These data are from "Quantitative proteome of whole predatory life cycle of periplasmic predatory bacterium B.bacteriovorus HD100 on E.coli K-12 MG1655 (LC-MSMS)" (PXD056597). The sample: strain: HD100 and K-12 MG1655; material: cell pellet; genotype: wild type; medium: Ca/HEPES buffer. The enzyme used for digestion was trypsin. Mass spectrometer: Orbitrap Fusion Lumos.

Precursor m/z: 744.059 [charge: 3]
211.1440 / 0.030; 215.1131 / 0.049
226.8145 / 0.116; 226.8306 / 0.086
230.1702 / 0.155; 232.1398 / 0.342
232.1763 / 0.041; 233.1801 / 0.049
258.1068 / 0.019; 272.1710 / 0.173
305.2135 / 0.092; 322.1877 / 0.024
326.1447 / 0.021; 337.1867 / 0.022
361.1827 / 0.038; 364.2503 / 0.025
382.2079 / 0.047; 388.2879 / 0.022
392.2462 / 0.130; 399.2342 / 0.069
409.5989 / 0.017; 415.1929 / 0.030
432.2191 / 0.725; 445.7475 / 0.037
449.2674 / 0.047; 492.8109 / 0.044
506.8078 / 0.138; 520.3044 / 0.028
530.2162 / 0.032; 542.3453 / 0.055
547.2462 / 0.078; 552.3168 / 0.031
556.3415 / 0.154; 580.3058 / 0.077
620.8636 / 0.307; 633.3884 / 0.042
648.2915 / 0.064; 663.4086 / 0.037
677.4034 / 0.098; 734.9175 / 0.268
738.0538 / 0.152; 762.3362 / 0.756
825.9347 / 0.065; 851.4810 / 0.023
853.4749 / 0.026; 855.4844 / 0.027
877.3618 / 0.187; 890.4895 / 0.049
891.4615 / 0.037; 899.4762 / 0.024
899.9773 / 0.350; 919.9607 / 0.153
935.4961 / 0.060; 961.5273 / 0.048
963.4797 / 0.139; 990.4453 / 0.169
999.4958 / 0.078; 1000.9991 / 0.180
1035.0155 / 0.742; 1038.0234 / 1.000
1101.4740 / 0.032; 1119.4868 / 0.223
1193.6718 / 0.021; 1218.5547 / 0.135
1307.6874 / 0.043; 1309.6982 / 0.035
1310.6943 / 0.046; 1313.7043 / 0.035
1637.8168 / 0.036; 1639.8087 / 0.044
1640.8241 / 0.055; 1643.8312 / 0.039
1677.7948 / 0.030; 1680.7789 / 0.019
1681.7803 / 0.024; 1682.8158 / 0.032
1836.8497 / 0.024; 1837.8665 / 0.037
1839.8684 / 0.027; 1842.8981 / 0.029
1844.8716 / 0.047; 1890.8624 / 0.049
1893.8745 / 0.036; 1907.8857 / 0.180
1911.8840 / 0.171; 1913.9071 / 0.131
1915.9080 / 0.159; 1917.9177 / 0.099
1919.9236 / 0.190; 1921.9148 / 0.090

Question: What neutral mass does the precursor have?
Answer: From (m/z − 1.00728) × 3 we get 2229.155 Da.

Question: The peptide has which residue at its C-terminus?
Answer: Arginine, i.e. R.

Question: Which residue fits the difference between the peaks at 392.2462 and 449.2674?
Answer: It works out to 57.0212, which fits glycine (G) (residue mass 57.0215).

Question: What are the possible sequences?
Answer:
1) [TMTpro]-SGMK[TMTpro]VEIDNTDAEGR [99%]

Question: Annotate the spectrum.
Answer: y2-NH3 = 215.11; y2 = 232.14; internal-AEG = 258.11; cleaved tag = 305.21; y3 = 361.18; a1 = 364.25; b1 = 392.25; y4-NH3 = 415.19; y4 = 432.22; b2 = 449.27; b4^2+ = 506.81; y5-NH3 = 530.22; y5 = 547.25; a3 = 552.32; b5^2+ = 556.34; b3 = 580.31; b6^2+ = 620.86; y6 = 648.29; b7^2+ = 677.40; b8^2+ = 734.92; p-H2O^3+ = 738.05; y7 = 762.34; y12^2+ = 825.93; y8 = 877.36; b11^2+ = 899.98; y14^2+ = 919.96; b12^2+ = 935.50; y9 = 990.45; y10-H2O = 1101.47; y10 = 1119.49; y11 = 1218.55

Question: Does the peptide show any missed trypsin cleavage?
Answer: 1 altogether: after K4.

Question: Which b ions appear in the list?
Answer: b1, b2, b3, b4, b5, b6, b7, b8, b11 and b12.

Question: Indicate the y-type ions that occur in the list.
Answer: y2, y3, y4, y5, y6, y7, y8, y9, y10, y11, y12 and y14.

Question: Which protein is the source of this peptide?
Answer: Aminopeptidase (B9G79_06505, A0A1Z3N6X9), residues 350 to 364.